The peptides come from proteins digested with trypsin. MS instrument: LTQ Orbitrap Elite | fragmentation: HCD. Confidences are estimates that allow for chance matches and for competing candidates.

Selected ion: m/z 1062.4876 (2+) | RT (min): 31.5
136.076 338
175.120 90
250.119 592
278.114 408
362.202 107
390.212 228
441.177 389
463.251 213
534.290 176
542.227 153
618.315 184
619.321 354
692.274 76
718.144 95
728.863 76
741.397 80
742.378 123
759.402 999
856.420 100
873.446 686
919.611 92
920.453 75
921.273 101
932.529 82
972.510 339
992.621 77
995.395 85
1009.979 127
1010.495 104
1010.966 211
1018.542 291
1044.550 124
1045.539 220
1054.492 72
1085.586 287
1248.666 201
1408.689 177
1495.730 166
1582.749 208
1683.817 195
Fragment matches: 136.076: immonium Y; 250.119: a2; 278.114: b2; 362.202: y3; 441.177: b3; 463.251: y4; 534.290: y5; 542.227: b4; 741.397: y7-H2O; 742.378: y7-NH3; 759.402: y7; 856.420: y8-NH3; 873.446: y8; 972.510: y9; 1085.586: y10; 1248.666: y11; 1408.689: y12; 1495.730: y13; 1582.749: y14; 1683.817: y15
Match: NYYTSSC[+57.0215]YLVNPQATTNK
Confidence in the match: 0.99
Other candidates: none close
Mods: carbamidomethylation on C7
Monoisotopic mass: 2122.9630 Da
Mass error: -1.1 ppm
Share of listed intensity explained: 68%
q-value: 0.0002
Residues the ladder does not order: N1-Y2, P12-Q13, T16-K18